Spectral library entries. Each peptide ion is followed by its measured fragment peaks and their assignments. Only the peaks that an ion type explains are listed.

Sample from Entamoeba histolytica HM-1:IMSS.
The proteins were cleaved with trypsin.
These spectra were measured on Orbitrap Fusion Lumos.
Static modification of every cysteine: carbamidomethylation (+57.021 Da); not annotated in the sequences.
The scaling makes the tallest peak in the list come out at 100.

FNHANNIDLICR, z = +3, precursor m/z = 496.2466
158.092 7 y1-17
175.119 32 y1
318.123 17 y2-17
335.150 21 y2
399.178 11 b3
437.189 7 NHAN internal
448.234 33 y3
470.215 9 b4
561.318 47 y4
584.256 11 b5
670.306 7 a6
676.344 100 y5
681.273 15 b6-17
698.299 41 b6
Reliability: secure

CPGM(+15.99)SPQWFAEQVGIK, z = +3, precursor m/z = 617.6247
159.092 100 imm W
173.092 3 AE-28 internal
191.118 5 FA-28 internal
201.087 5 AE internal
219.113 5 FA internal
226.119 13 PQ internal
228.134 3 QV internal
240.098 4 EQ-18 internal
258.109 4 EQ internal
260.197 4 y2
302.117 4 PGM(+15.99) internal
313.151 3 SPQ internal
315.113 4 b3
317.219 18 y3
329.145 7 AEQ internal
416.287 13 y4
462.148 10 b4
476.213 5 FAEQ internal
485.181 3 b5-64
527.320 5 y5-17
531.169 11 b5-18
544.345 9 y5
549.179 33 b5
646.233 3 b6
655.377 5 y6-18
673.387 23 y6
710.290 7 b7-64
744.424 64 y7
756.280 6 b7-18
774.290 44 b7
891.493 34 y8
943.348 4 b8-17
960.369 13 b8
1060.539 3 y9-17
1077.572 19 y9
Reliability: secure

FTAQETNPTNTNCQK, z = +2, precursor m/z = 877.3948
173.092 3 TA internal
200.103 15 AQ internal
216.098 3 TN internal
221.129 17 a2
231.113 22 b2-18
240.098 3 QE-18 internal
249.124 21 b2
258.109 11 QE internal
258.145 4 y2-17
275.172 4 y2
301.151 6 TAQ internal
302.150 17 b3-18
313.152 2 TNP internal
329.145 8 AQE internal
341.145 5 QET-18 internal
359.156 3 QET internal
414.199 3 TNPT internal
430.192 6 TAQE internal
435.203 13 y3
448.219 6 b4
481.721 5 y8^2
549.244 12 y4
559.251 3 b5-18
577.261 6 b5
650.292 14 y5
660.298 5 b6-18
678.306 3 b6
688.271 4 PTNTNC internal
708.812 4 y12-18^2
709.312 4 y12-18^2 iso1
747.312 5 y6-17
764.334 16 y6
774.343 3 b7-18
792.352 4 b7
865.384 10 y7
944.425 7 y8-18
945.412 17 y8-17
962.435 100 y8
1059.451 7 y9-17
1076.478 25 y9
1159.513 3 y10-18
1160.506 3 y10-17
1177.525 29 y10
1288.556 6 y11-18
1306.569 21 y11
1417.608 5 y12-17
1434.627 3 y12
1505.662 5 y13
Reliability: secure

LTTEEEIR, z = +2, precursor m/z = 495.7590
158.092 3 y1-17
175.108 4 TT-28 internal
175.119 15 y1
185.092 6 TT-18 internal
187.144 36 a2
197.128 11 b2-18
203.103 10 TT internal
213.087 4 TE-18 internal
215.139 19 b2
231.098 7 TE internal
259.093 2 EE internal
271.177 2 y2-17
288.203 20 y2
298.176 5 b3-18
360.140 2 TEE internal
379.687 3 y6-18^2
388.135 1 EEE internal
388.693 3 y6^2
417.246 9 y3
489.182 2 TEEE internal
528.277 3 y4-18
546.288 32 y4
657.320 5 y5-18
675.330 31 y5
758.366 4 y6-18
776.377 100 y6
859.414 4 y7-18
877.425 43 y7
Reliability: secure

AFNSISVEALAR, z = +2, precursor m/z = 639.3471
173.128 4 SI-28 internal
174.087 4 NS-28 internal
175.119 13 y1
184.071 5 NS-18 internal
187.107 3 SV internal
191.118 38 a2
201.124 4 SI internal
202.082 9 NS internal
219.113 18 b2
246.156 4 y2
262.119 7 FN internal
297.155 4 NSI-18 internal
315.166 2 NSI internal
333.156 6 b3
359.240 3 y3
387.187 2 SVEA internal
392.194 2 a4
402.177 16 b4-18
420.188 8 b4
430.277 11 y4
559.320 13 y5
658.388 15 y6
745.419 100 y7
858.503 27 y8
945.536 25 y9
1041.571 4 y10-18
1042.554 6 y10-17
1059.578 27 y10
Reliability: secure